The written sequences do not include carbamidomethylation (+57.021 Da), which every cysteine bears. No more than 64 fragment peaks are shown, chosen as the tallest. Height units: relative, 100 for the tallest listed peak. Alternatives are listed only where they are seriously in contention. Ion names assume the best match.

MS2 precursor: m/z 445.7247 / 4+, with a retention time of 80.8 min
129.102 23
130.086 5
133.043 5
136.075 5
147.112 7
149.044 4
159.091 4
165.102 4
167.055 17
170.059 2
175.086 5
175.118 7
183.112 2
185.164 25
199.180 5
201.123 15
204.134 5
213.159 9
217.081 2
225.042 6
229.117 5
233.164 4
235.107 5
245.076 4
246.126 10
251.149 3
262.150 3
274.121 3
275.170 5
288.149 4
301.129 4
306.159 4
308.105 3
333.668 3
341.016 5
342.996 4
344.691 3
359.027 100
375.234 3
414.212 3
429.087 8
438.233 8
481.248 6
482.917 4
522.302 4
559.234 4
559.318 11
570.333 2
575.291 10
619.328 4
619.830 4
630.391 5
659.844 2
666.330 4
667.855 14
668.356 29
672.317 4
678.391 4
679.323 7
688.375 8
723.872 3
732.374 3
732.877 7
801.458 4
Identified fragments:
y1+ 147.112
y2+ 204.134
y3+ 275.170
y4+ 438.233
y5+ 575.291
y5++ 288.149
y6+ 688.375
y6++ 344.691
y7+ 801.458
y8++ 481.248
b6+ 672.317
y1-H2O+ 129.102
y1-NH3+ 130.086
imm C(cam) 133.043
imm Y 136.075
Peptide call: LKDEADFCIIHYAGK [99%]
Elemental formula: C80H122N20O24S
Monoisotopic mass: 1778.8662 Da
Explained intensity: 21%
Bond coverage: 9 of 14
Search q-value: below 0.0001
Species: Sparus aurata
Neutral mass: 1778.870 Da

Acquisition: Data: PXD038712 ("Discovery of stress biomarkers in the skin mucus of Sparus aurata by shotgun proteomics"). Source species: Sparus aurata. Digestion of the proteins employed trypsin. MS/MS acquired on Q Exactive.